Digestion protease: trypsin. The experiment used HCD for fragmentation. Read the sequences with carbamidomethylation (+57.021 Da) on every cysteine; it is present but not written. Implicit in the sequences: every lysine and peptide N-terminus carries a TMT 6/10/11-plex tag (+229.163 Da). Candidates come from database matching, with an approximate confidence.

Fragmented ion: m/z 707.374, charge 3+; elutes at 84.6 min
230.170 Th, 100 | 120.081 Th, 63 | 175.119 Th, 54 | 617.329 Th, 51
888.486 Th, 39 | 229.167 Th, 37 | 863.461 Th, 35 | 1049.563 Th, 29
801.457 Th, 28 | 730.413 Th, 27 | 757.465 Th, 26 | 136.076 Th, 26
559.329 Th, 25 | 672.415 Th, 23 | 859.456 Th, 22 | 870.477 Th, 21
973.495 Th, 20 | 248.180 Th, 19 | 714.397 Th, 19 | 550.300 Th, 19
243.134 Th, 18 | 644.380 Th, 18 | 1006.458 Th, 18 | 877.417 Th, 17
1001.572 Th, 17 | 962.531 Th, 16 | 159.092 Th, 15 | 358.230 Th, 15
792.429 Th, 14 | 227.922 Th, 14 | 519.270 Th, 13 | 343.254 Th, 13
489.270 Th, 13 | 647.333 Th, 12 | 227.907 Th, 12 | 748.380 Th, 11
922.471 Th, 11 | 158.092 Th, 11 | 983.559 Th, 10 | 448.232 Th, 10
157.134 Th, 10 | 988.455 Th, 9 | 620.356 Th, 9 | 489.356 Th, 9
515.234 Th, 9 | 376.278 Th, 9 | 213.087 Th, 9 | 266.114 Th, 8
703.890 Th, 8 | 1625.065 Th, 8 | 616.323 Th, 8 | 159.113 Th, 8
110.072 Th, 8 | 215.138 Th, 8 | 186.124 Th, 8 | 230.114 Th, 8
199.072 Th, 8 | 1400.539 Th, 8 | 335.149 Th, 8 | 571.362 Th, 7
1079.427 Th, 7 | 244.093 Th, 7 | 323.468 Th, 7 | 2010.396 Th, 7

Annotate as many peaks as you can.
175.119 = y_1, 335.149 = y_2, 448.232 = y_3, 519.270 = y_4, 647.333 = y_5, 748.380 = y_6, 877.417 = y_7, 1006.458 = y_8, 559.329 = b_3, 672.415 = b_4, 801.457 = b_5, 888.486 = b_6, 1001.572 = b_7, 158.092 = y_1-NH3, 988.455 = y_8-H2O, 870.477 = b_6-H2O, 983.559 = b_7-H2O, 230.170 = whole tag

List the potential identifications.
VTELESLLEETQAICR
How sure: firm

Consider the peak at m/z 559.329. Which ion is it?
It is b_3 at m/z 559.329: the first 3 residues (VTE), charge 1+.

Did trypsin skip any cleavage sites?
No missed cleavages.